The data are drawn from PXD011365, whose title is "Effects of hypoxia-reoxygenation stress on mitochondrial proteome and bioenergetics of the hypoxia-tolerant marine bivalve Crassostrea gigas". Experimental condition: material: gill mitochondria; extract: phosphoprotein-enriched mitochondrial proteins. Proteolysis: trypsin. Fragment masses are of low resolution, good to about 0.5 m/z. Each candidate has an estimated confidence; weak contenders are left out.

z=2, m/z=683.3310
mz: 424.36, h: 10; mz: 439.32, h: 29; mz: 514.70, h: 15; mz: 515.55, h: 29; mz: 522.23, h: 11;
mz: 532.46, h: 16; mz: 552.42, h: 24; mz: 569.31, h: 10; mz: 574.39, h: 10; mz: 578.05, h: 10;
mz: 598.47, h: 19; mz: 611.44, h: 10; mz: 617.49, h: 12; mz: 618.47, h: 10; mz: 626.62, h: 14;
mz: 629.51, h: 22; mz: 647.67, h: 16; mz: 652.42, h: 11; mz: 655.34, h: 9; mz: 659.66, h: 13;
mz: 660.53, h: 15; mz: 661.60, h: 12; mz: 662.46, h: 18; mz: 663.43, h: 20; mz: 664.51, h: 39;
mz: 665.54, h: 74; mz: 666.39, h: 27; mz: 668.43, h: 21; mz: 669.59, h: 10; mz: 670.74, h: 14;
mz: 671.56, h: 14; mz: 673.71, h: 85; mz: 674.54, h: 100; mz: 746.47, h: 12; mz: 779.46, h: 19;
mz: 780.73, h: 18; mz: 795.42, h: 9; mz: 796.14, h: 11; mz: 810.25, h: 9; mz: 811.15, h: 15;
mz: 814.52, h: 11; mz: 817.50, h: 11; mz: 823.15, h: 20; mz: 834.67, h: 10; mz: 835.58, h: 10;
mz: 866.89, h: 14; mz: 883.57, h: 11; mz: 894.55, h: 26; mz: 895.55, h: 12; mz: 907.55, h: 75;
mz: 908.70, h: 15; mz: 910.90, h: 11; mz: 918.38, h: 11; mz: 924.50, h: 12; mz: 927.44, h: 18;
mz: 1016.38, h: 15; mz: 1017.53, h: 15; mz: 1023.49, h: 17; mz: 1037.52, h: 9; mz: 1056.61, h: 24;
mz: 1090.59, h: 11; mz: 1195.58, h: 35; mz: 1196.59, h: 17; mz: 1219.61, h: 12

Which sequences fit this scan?
GIGDEDVQIYEK (0.99)

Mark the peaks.
y3 = 439.32 | y4 = 552.42 | y10(2+) = 598.47 | precursor-18(2+) = 674.54 | y6 = 779.46 | y7 = 894.55 | y7 iso1 = 895.55 | b9 = 927.44 | y8 = 1023.49 | b10 = 1090.59 | y10 = 1195.58 | y10 iso1 = 1196.59 | b11 = 1219.61

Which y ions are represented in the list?
y3, y4, y6, y7, y8 and y10.

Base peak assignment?
m/z 674.54 is due to precursor-18(2+), that is, the whole peptide after loss of water.

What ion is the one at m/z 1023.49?
The peak at m/z 1023.49 comes from y8, that is, the last 8 residues (EDVQIYEK), charge 1+.